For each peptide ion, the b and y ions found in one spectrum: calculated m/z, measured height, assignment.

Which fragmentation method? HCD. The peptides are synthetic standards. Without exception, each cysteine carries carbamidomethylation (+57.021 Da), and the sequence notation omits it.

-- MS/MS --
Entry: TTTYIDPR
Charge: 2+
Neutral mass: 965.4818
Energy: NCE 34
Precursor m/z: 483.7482
mass/charge  int          annotation
======================================
175.119      0.129        y1
203.103      0.056        b2
272.172      1.000        y2
304.150      0.007        b3
332.177      0.003        y5++
387.199      0.006        y3
500.283      0.034        y4
663.346      0.052        y5
764.394      0.100        y6
865.441      0.008        y7

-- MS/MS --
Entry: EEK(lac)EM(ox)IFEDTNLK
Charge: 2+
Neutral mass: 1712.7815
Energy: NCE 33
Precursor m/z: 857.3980
mass/charge  int          annotation
======================================
147.113      0.193        y1
259.092      0.043        b2
260.197      0.121        y2
374.240      0.148        y3
459.209      0.251        b3
475.287      0.285        y4
588.251      0.081        b4
590.314      0.342        y5
719.357      0.400        y6
728.355      0.040        y11++
866.425      1.000        y7
979.509      0.528        y8
1126.545     0.212        y9
1255.588     0.224        y10

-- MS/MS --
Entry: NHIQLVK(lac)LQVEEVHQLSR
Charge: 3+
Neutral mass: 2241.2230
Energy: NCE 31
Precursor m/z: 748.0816
mass/charge  int          annotation
======================================
175.119      1.000        y1
252.109      0.717        b2
262.151      0.331        y2
320.680      0.073        y5++
365.193      0.362        b3
375.235      0.296        y3
434.735      0.029        y7++
453.264      0.139        b7++
493.252      0.409        b4
499.257      0.155        y8++
503.294      0.255        y4
509.806      0.146        b8++
548.791      0.048        y9++
606.336      0.200        b5
612.820      0.082        y10++
623.369      0.217        b10++
640.353      0.586        y5
705.404      0.550        b6
739.421      0.296        y6
752.412      0.060        b12++
769.420      0.257        y12++
818.954      0.052        y13++
868.464      0.153        y7
870.476      0.098        b14++
905.520      0.229        b7
939.526      0.307        y15++
996.068      0.050        y16++
997.506      0.441        y8
1018.604     0.063        b8
1096.575     0.378        y9
1146.663     0.023        b9
1224.633     0.082        y10
1337.717     0.160        y11
1374.774     0.041        b11
1537.833     0.087        y12

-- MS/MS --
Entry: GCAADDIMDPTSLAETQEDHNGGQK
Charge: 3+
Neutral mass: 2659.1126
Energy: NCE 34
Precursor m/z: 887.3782
mass/charge  int          annotation
======================================
147.113      0.341        y1
218.059      0.970        b2
289.096      1.000        b3
360.134      0.289        b4
389.214      0.206        y4
640.316      0.466        y6
755.343      0.318        y7
757.348      0.252        y14++
856.398      0.926        y16++
884.386      0.355        y8
1113.492     0.245        y10
1242.535     0.640        y11
1313.572     0.774        y12
1513.688     0.327        y14
1614.735     0.212        y15
1711.788     0.238        y16

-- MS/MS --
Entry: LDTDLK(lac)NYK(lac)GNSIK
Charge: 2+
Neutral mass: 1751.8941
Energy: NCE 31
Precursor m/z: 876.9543
mass/charge  int          annotation
======================================
147.113      1.000        y1
229.118      0.419        b2
260.197      0.217        y2
330.166      0.384        b3
347.229      0.102        y3
445.193      0.413        b4
461.272      0.140        y4
498.261      0.033        y8++
518.293      0.538        y5
558.277      0.177        b5
598.320      0.045        y9++
618.311      0.074        b9++
654.862      0.077        y10++
718.409      0.317        y6
820.412      0.116        y13++
881.473      0.178        y7
995.516      0.665        y8
1035.499     0.034        b8
1195.632     0.452        y9
1235.615     0.075        b9
1308.716     0.083        y10
1423.743     0.105        y11
1524.790     0.054        y12

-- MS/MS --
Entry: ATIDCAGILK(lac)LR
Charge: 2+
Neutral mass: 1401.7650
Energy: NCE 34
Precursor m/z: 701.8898
mass/charge  int          annotation
======================================
173.092      0.104        b2
175.119      1.000        y1
288.203      0.119        y2
401.203      0.116        b4
601.403      0.063        y4
714.487      0.052        y5
771.509      0.151        y6
842.546      0.080        y7

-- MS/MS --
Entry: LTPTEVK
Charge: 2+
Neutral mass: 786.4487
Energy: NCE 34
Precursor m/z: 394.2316
mass/charge  int          annotation
======================================
147.113      0.308        y1
215.139      0.343        b2
246.181      0.564        y2
287.166      0.449        y5++
337.690      0.005        y6++
375.224      0.175        y3
476.271      0.588        y4
573.324      1.000        y5
674.372      0.144        y6